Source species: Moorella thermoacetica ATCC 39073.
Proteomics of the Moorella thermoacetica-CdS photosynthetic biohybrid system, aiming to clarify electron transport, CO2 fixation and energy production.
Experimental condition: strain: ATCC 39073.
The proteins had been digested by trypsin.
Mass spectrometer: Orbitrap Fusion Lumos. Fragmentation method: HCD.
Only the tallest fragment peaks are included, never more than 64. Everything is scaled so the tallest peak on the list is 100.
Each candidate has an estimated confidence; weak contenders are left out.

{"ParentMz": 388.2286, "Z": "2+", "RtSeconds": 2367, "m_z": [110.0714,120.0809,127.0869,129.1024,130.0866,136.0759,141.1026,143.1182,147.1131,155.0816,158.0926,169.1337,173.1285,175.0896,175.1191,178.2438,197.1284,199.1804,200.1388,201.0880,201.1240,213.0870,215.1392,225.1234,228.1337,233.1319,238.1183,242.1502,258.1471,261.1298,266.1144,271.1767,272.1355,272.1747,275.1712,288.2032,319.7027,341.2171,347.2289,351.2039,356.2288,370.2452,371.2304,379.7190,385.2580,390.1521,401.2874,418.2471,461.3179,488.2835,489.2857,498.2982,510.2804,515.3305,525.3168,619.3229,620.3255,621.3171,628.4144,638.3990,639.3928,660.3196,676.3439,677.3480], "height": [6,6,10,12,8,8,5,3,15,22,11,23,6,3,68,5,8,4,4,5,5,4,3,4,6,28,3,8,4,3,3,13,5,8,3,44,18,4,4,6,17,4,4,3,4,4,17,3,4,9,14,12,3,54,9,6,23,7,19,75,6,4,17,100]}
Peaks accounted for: y1 at 175.1191, y2 at 288.2032, y3 at 401.2874, y6 at 628.4144, y1-NH3 at 158.0926, y2-NH3 at 271.1767, precursor-CH4SO++ at 356.2288, precursor-NH3++ at 379.7190, int(GLG) at 228.1337, int(GLGL) at 341.2171
ID: M[+15.9949]GLGLLR 50%; alternatively M[+15.9949]LGGLLR 45%
Neutral mass: 774.443 Da